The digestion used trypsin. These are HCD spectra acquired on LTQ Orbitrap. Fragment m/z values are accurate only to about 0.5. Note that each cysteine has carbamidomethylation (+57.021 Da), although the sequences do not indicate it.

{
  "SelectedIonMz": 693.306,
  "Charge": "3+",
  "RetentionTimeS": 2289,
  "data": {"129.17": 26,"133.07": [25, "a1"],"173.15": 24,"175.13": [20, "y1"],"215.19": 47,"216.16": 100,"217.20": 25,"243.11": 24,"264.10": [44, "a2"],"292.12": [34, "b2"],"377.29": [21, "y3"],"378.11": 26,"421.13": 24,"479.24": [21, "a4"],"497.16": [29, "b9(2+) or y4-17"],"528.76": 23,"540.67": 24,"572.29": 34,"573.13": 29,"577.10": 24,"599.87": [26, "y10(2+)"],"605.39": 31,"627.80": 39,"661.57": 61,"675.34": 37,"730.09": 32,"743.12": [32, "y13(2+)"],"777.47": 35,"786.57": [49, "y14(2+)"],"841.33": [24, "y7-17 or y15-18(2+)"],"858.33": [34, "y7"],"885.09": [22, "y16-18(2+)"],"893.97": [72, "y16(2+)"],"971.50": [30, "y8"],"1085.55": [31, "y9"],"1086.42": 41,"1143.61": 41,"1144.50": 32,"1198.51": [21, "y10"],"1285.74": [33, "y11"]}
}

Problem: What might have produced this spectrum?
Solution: CMSQSQASLNLQDTHSDR (0.99)

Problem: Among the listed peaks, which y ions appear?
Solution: y1, y3, y7, y8, y9, y10, y11, y13, y14 and y16.